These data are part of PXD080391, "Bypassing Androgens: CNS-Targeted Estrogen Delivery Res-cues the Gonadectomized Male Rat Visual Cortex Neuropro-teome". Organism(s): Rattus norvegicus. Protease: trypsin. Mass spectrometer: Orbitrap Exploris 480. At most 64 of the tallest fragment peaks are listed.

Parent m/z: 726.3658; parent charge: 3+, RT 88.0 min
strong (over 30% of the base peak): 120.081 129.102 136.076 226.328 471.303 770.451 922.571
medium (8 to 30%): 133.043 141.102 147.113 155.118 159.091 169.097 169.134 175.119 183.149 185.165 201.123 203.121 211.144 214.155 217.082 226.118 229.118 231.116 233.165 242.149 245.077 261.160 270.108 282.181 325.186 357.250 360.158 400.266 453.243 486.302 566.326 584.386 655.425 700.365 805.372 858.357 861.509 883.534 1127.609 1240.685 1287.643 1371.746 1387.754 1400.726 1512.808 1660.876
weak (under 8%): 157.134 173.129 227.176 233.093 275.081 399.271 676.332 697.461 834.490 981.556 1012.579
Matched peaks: 147.11 (y1 +K); 357.25 (y3 +PL); 697.46 (y6 +VQL); 922.57 (y8 +PQ); 275.08 (b2 +C[Carbamidomethyl]N); 858.36 (b8); 129.10 (y1-H2O); 133.04 (a1); 325.19 (int. PVQ); 453.24 (int. PQVQ); 566.33 (int. PQVQL); 120.08 (Imm-F); 136.08 (Imm-Y)
Sequences that fit:
1. C[Carbamidomethyl]NPVQGAMYSFPQVQLPLK - probable
Formula: C98H153N25O27S2
Monoisotopic mass: 2176.0809 Da
Cleavages seen: 6 of 18
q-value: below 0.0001
From protein: Alanine aminotransferase 1 (Gpt, P25409)
Neutral mass: 2176.076 Da
Stretches of unproven order: C1-N2, P3-M8, Y9-F11, P12-Q13, V14-L16, P17-L18